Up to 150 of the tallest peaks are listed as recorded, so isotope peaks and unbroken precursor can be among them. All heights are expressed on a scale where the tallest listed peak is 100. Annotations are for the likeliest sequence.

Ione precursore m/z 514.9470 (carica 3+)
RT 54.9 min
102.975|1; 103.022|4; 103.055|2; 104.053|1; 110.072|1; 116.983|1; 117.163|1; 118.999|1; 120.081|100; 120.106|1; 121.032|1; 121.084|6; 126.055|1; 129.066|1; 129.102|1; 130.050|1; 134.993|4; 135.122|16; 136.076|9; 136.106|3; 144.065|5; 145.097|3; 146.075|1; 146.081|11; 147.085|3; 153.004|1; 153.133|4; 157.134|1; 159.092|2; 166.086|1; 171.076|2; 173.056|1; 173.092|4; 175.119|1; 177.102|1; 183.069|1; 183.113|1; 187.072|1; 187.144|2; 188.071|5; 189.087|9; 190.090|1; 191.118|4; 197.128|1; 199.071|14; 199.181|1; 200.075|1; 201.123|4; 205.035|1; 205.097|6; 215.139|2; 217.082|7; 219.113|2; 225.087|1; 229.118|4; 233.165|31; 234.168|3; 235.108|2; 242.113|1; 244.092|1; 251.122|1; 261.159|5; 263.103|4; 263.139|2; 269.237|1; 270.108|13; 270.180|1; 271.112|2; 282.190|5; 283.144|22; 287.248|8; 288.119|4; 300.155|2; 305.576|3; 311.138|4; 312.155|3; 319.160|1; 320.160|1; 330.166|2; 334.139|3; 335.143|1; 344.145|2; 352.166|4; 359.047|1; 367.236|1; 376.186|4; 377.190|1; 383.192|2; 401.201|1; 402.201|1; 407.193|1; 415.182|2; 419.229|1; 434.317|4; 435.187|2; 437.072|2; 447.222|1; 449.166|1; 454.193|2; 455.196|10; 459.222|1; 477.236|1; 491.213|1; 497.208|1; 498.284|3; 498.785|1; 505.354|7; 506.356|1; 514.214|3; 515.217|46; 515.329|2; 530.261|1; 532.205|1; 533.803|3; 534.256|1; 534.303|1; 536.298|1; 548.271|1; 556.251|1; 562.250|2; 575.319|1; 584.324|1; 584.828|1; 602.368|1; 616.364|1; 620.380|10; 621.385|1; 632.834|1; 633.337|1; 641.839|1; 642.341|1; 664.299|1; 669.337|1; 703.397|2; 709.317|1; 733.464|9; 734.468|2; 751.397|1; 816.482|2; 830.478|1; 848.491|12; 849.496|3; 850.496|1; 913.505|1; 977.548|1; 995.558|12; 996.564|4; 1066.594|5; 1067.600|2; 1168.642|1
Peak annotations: 153.133 is y_1; 287.248 is y_2; 434.317 is y_3; 505.354 is y_4; 620.380 is y_5; 733.464 is y_6; 367.236 is y_6++; 848.491 is y_7; 995.558 is y_8; 498.284 is y_8++; 1066.594 is y_9; 533.803 is y_9++; 584.324 is y_10++; 641.839 is y_11++; 261.159 is b_2; 376.186 is b_3; 477.236 is b_4; 548.271 is b_5; 135.122 is y_1-H2O; 136.106 is y_1-NH3; 269.237 is y_2-H2O; 602.368 is y_5-H2O; 830.478 is y_7-H2O; 977.548 is y_8-H2O; 575.319 is y_10-H2O++; 632.834 is y_11-H2O++; 459.222 is b_4-H2O; 530.261 is b_5-H2O; 233.165 is a_2; 145.097 is internal-TA-CO; 173.092 is internal-TA; 187.072 is internal-DA; 189.087 is internal-DT-CO; 191.118 is internal-AF-CO; 199.071 is internal-DT-H2O; 201.123 is internal-LD-CO; 217.082 is internal-DT; 219.113 is internal-AF; 229.118 is internal-LD; 235.108 is internal-FD-CO; 263.103 is internal-FD; 270.108 is internal-DTA-H2O; 282.190 is internal-FK(+6); 288.119 is internal-DTA; 300.155 is internal-LDA; 312.155 is internal-LDT-H2O; 320.160 is internal-TAF; 330.166 is internal-LDT; 334.139 is internal-AFD; 344.145 is internal-DLD; 401.201 is internal-LDTA; 415.182 is internal-DLDA; 435.187 is internal-DTAF; 447.222 is internal-AFDL; 491.213 is internal-FDLD; 120.081 is imm(F); 121.084 is imm(F) 13C; 190.090 is internal-DT-CO 13C; 200.075 is internal-DT-H2O 13C; 234.168 is a_2 13C; 271.112 is internal-DTA-H2O 13C; 335.143 is internal-AFD 13C; 377.190 is b_3 13C; 498.785 is y_8++ 13C; 506.356 is y_4 13C; 534.303 is y_9++ 13C; 584.828 is y_10++ 13C; 621.385 is y_5 13C; 633.337 is y_11-H2O++ 13C; 642.341 is y_11++ 13C; 734.468 is y_6 13C; 849.496 is y_7 13C; 850.496 is y_7 13C2; 996.564 is y_8 13C; 1067.600 is y_9 13C
Putative peptide: FLDTAFDLDAFK(+6)K(+6) (99%)
Modifications: a heavy SILAC label on K12 and a heavy SILAC label on K13
Theoretical neutral mass: 1541.8169 Da
Mass error: +1.5 ppm
Intensity explained: 66%
Cleavages seen: 11 of 12
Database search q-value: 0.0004
Protein: 2-oxoglutarate dehydrogenase complex component E1 (Ogdh, Q60597)
Position in protein: 1009-1021
Taxon: Mus musculus
Measured neutral mass: 1541.819 Da
Order taken from the database: F1-L2

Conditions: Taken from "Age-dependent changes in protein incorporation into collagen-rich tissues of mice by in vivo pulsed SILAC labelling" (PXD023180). Biological source: Mus musculus. Recorded for this sample: treatment: pulsed SILAC heavy lysine diet. The protease used was trypsin. Fragmentation | HCD.